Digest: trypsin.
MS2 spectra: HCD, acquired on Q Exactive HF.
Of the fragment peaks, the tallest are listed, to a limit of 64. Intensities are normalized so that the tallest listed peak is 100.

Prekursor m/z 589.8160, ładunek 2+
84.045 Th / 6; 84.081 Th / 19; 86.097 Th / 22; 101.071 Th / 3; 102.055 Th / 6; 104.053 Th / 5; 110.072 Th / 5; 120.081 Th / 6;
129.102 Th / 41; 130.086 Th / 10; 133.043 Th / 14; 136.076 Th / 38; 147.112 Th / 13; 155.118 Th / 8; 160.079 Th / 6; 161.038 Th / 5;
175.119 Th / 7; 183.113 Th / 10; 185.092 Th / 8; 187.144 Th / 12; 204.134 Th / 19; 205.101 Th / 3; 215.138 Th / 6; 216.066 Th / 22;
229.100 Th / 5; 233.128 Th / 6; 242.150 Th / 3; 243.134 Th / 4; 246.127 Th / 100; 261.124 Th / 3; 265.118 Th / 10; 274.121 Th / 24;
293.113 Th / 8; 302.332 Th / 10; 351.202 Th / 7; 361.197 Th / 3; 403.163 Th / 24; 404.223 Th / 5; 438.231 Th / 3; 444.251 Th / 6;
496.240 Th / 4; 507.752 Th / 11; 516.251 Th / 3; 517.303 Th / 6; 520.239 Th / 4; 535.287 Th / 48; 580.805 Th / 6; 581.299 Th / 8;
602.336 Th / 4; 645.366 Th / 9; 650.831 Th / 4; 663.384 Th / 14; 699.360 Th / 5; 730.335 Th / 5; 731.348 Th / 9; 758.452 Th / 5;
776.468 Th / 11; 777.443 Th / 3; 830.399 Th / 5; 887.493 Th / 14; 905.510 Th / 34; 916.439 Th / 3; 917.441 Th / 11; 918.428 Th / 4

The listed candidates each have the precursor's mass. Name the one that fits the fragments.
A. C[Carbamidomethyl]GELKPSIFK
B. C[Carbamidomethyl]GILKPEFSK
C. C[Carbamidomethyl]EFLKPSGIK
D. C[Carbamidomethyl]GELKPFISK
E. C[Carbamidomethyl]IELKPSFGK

E fits best.

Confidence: confident, 99%
Annotated peaks:
84.045,imm E-H2O
84.081,imm K-NH3
86.097,imm L/I
102.055,imm E
120.081,imm F
129.102,y1-H2O
130.086,y1-NH3
133.043,a1
147.112,y1
185.092,int(PS)
204.134,y2
215.138,int(IE-CO)
243.134,int(IE)
246.127,a2
274.121,b2
351.202,y3
403.163,b3
438.231,y4
444.251,y8-H2O(2+)
507.752,b9-H2O(2+)
516.251,b4
535.287,y5
580.805,precursor-H2O(2+)
581.299,precursor-NH3(2+)
645.366,y6-H2O
663.384,y6
758.452,y7-H2O
776.468,y7
887.493,y8-H2O
905.510,y8